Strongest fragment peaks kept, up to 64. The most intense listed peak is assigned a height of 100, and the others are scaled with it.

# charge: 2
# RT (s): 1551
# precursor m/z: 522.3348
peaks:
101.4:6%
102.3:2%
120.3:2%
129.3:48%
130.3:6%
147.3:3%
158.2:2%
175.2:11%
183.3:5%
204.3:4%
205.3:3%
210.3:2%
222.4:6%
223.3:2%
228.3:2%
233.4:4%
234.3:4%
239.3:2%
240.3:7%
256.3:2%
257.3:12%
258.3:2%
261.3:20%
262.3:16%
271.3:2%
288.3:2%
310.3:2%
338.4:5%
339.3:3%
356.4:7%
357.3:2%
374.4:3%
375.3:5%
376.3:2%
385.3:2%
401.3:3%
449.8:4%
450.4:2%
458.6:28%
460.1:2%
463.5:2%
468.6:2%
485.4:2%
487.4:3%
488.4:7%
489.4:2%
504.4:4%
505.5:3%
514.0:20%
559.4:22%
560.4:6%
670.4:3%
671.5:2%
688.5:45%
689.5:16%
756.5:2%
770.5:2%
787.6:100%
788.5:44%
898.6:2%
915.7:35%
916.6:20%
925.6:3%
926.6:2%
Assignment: KKVEASLLR
Confidence in the match: confident
PTMs: none | Calculated monoisotopic mass: 1042.6499 Da | Precursor error: +4.9 ppm | Backbone bonds with an ion: 8 of 8 | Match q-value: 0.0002 | Protein match: Uncharacterized protein (Tb10.26.0630, Q389K6) | Residues: 624-632 | Species: Trypanosoma brucei
Peaks accounted for:
175.2 y1
239.3 b2-H2O
240.3 b2-NH3
257.3 b2
288.3 y2
338.4 b3-H2O
356.4 b3
357.3 b3 isotope
401.3 y3
458.6 y8 2+
485.4 b4
488.4 y4
489.4 y4 isotope
559.4 y5
560.4 y5 isotope
670.4 y6-H2O
688.5 y6
689.5 y6 isotope
787.6 y7
788.5 y7 isotope
898.6 y8-NH3
915.7 y8
916.6 y8 isotope

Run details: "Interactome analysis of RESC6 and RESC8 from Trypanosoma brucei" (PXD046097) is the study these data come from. Species of origin: Trypanosoma brucei. Sample conditions: strain: procyclic form 29-13; material: mitochondrial extract; extract: streptavidin pulldown of biotinylated proteins; genotype: RESC6-TurboID, RESC14 RNAi. Digestion enzyme: trypsin. The peptide ions were fragmented by HCD; the mass spectrometer was Orbitrap Fusion Lumos. Fragment tolerance: 0.5 m/z.